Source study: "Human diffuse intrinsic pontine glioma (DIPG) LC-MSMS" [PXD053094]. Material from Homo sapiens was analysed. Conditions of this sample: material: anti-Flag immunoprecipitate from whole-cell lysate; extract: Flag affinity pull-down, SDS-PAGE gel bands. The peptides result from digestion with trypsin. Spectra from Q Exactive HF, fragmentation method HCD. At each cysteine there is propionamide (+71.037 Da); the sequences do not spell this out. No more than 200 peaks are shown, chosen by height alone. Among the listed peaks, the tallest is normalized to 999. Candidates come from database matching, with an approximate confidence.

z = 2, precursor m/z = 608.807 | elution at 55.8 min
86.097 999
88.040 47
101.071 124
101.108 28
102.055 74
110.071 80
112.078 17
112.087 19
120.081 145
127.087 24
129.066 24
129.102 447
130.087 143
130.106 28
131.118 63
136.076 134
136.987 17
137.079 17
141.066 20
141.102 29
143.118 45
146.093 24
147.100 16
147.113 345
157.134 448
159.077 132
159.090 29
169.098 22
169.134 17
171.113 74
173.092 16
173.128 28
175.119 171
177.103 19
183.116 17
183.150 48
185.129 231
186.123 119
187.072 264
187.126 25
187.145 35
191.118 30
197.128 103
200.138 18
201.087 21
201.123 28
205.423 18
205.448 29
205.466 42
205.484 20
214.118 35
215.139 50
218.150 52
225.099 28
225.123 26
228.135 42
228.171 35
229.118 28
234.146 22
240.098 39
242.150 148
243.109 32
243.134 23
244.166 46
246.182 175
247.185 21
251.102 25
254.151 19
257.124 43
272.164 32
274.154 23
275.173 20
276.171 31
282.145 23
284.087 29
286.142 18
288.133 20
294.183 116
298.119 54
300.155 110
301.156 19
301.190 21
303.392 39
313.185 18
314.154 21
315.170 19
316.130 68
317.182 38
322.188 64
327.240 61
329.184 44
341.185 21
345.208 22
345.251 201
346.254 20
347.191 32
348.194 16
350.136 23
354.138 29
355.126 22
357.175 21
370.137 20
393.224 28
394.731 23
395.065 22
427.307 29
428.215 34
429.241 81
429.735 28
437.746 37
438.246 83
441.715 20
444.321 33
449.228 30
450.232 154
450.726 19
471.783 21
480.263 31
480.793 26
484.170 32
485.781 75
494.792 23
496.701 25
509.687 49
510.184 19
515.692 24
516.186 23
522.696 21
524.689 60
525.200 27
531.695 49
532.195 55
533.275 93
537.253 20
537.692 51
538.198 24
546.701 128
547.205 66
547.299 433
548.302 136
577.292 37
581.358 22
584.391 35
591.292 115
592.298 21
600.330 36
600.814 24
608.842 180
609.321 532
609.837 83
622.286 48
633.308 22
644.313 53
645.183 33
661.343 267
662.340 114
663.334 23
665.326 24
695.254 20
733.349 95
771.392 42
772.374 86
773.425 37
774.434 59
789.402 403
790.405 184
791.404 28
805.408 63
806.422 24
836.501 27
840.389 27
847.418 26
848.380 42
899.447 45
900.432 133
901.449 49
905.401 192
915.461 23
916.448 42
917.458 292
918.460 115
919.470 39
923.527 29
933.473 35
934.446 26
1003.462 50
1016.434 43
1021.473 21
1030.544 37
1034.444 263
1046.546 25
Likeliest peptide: DALQQNPGAFR - 0.99
Mods: none | Chemical formula: C52H81N17O17 | Theoretical neutral mass: 1215.5996 Da | Share of listed intensity explained: 33% | Cleavages seen: 8 of 10 | Precursor neutral mass: 1215.599 Da | Order taken from the database: D1-A2, P7-G8
Peak assignments:
m/z 86.097: imm(L/I)
m/z 88.040: a(1)
m/z 101.071: imm(Q)
m/z 112.087: imm(R-NH3)
m/z 120.081: imm(F)
m/z 159.077: a(2)
m/z 175.119: y(1)
m/z 187.072: b(2)
m/z 272.164: a(3)
m/z 274.154: y(5)++
m/z 282.145: b(3)-H2O
m/z 300.155: b(3)
m/z 301.156: b(3) isotope
m/z 313.185: ALQ internal
m/z 322.188: y(2)
m/z 393.224: y(3)
m/z 428.215: b(4)
m/z 547.299: y(5)
m/z 548.302: y(5) isotope
m/z 644.313: y(6)-NH3
m/z 661.343: y(6)
m/z 772.374: y(7)-NH3
m/z 789.402: y(7)
m/z 790.405: y(7) isotope
m/z 791.404: y(7) 2nd isotope
m/z 900.432: y(8)-NH3
m/z 917.458: y(8)
m/z 918.460: y(8) isotope
m/z 919.470: y(8) 2nd isotope
m/z 1030.544: y(9)